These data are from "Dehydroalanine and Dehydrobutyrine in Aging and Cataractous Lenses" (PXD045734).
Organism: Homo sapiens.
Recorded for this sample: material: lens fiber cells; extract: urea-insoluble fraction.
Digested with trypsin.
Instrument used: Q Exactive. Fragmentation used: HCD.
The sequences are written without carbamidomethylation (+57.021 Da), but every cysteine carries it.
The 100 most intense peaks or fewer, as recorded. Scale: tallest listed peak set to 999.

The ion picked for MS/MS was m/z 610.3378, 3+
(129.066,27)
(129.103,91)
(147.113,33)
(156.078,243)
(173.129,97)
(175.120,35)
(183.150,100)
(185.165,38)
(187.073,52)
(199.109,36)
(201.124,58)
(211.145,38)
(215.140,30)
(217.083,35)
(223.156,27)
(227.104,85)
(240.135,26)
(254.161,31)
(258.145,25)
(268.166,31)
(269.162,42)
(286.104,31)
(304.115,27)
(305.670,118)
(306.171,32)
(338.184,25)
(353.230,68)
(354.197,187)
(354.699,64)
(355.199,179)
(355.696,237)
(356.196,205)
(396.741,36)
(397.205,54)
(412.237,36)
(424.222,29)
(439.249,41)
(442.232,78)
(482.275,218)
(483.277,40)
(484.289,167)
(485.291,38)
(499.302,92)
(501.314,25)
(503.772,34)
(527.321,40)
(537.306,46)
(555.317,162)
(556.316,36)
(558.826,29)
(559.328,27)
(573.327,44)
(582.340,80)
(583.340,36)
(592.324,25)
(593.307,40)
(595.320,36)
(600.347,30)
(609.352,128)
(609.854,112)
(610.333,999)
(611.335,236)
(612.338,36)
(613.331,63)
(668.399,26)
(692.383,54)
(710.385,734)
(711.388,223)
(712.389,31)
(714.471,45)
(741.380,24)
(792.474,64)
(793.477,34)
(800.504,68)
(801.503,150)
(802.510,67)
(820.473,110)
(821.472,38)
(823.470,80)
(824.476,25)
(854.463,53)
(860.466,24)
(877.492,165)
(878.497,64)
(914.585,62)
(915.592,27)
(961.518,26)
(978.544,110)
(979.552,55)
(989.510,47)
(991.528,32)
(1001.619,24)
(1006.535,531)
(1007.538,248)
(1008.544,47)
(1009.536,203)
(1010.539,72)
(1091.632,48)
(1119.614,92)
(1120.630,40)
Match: RPVEQPLGEIPEKSLH, 0.99
Modified residues: none
Share of listed intensity explained: 76%
Bond coverage: 13 of 15
From protein: Gap junction alpha-8 protein (GJA8, P48165)
Residues: 238-253
Taxon: Homo sapiens
Specificity: one end was not made by the enzyme
Order not fixed by the main ion series: R1-P2, K13-S14
Identified fragments:
y1+	156.08
int SL-CO	173.13
int PL-CO	183.15
int GE	187.07
int PE-CO	199.11
int SL	201.12
int PL	211.15
int PE	227.10
int EK-H2O	240.14
b2+	254.16
int EK	258.15
int PLG	268.17
y2+	269.16
b5++	305.67
b5++ isotope	306.17
y3-H2O+	338.18
b3+	353.23
b6++	354.20
b6++ isotope	354.70
int PEK	355.20
y6++	355.70
y6++ isotope	356.20
y7++	412.24
b8++	439.25
int PEKS	442.23
b4+	482.28
b4+ isotope	483.28
y4+	484.29
y4+ isotope	485.29
b9++	503.77
int PEKSL	555.32
int PEKSL isotope	556.32
b5-H2O+	592.32
b5-NH3+	593.31
y5-H2O+	595.32
precursor+++	610.33
y5+	613.33
y6+	710.39
y6+ isotope	711.39
y6+ 2nd isotope	712.39
a7+	792.47
a7+ isotope	793.48
b7+	820.47
b7+ isotope	821.47
y7+	823.47
y7+ isotope	824.48
b8-NH3+	860.47
b8+	877.49
b8+ isotope	878.50
a9+	978.54
a9+ isotope	979.55
b9-NH3+	989.51
y9-H2O+	991.53
b9+	1006.54
b9+ isotope	1007.54
b9+ 2nd isotope	1008.54
y9+	1009.54
y9+ isotope	1010.54
b10+	1119.61